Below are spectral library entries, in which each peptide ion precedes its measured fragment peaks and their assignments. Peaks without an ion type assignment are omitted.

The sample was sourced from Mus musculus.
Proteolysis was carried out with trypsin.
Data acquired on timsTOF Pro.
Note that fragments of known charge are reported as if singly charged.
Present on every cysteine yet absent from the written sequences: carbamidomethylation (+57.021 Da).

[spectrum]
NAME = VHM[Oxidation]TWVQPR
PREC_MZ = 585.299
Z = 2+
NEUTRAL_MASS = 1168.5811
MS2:
209.139 / 4 (a_2);
320.171 / 7 (b_3-CH4SO);
400.228 / 7 (y_3);
485.214 / 4 (b_4);
499.298 / 11 (y_4);
685.377 / 31 (y_5);
786.424 / 75 (y_6);
869.460 / 89 (y_7-CH4SO);
898.421 / 5 (b_7);
899.426 / 5 (b_7 iso1);
933.459 / 28 (y_7);
1006.520 / 44 (y_8-CH4SO);
1070.521 / 100 (y_8)
Match confidence: 0.99